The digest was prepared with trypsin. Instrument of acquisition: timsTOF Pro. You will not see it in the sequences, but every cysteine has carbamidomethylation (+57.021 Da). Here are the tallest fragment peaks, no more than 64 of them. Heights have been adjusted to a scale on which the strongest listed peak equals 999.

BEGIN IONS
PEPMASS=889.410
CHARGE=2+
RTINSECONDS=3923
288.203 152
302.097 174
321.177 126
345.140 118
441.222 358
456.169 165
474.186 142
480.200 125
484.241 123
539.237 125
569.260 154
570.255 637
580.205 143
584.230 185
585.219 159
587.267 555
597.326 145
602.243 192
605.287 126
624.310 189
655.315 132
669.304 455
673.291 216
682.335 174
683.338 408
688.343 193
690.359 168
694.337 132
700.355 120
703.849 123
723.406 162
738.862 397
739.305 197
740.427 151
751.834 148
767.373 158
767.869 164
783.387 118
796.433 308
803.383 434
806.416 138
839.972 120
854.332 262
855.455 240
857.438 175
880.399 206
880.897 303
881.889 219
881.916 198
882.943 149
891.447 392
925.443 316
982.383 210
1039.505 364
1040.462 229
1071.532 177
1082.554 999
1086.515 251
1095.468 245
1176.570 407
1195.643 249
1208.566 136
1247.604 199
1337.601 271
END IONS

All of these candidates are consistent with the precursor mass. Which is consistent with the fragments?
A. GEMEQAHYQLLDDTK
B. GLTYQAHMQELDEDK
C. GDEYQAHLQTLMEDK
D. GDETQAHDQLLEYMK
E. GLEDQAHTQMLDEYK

D. The b and y ion matches total 0 for A, 0 for B, 3 for C, 20 for D and 0 for E.

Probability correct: 0.99
Fragment assignments: b3 (302.097), y3 (441.222), int. DETQ (474.186), b10-H2O(2+) (539.237), y4 (570.255), b6-H2O (584.230), b6-NH3 (585.219), b6 (602.243), y10(2+) (624.310), b12(2+) (669.304), y5 (683.338), y11(2+) (688.343), y12(2+) (738.862), b7 (739.305), y6 (796.433), y13(2+) (803.383), b8 (854.332), prec-H2O(2+) (880.399), prec-NH3(2+) (880.897), b9 (982.383), y8 (1039.505), b10 (1095.468), y9 (1176.570), b11 (1208.566), y10 (1247.604), b12 (1337.601)